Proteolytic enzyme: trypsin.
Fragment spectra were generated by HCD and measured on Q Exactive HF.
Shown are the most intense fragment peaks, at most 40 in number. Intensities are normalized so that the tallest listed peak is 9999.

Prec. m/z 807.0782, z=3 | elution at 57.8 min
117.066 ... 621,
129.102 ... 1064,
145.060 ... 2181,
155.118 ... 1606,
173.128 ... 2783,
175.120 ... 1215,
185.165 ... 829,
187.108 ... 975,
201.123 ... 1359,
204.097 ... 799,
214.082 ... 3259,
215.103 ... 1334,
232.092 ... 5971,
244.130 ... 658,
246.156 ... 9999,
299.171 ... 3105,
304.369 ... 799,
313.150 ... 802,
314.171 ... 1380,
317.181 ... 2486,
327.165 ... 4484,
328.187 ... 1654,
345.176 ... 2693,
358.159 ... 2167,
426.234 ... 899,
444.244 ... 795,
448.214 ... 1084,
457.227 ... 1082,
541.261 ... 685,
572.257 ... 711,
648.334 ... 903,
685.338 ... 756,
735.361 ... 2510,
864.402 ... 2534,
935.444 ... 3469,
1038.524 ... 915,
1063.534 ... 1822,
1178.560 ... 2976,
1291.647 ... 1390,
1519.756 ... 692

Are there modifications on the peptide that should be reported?
The answer is yes: deamidation on Q16.

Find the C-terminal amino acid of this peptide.
Arginine, written R.

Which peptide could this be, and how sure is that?
1. SGSIVDVLEDLLDKAQ(deam)SSLSDAR	very high, 99%

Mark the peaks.
117.066 (a2); 145.060 (b2); 173.128 (int. SI-CO); 175.120 (y1); 187.108 (int. VD-CO); 201.123 (int. SI); 204.097 (a3); 214.082 (b3-H2O); 215.103 (int. VD); 232.092 (b3); 244.130 (int. DK); 246.156 (y2); 314.171 (int. VDV); 317.181 (a4); 327.165 (b4-H2O); 328.187 (int. IVD); 345.176 (b4); 358.159 (int. LED); 426.234 (b5-H2O); 444.244 (b5); 448.214 (y4); 457.227 (int. DVLE); 541.261 (b6-H2O); 648.334 (y6); 735.361 (y7); 864.402 (y8); 935.444 (y9); 1063.534 (y10); 1178.560 (y11); 1291.647 (y12); 1519.756 (y14)

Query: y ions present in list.
y1, y2, y4, y6, y7, y8, y9, y10, y11, y12 and y14.

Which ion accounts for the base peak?
Peak at m/z 246.156, assigned y2: the last 2 residues (AR), charge 1+.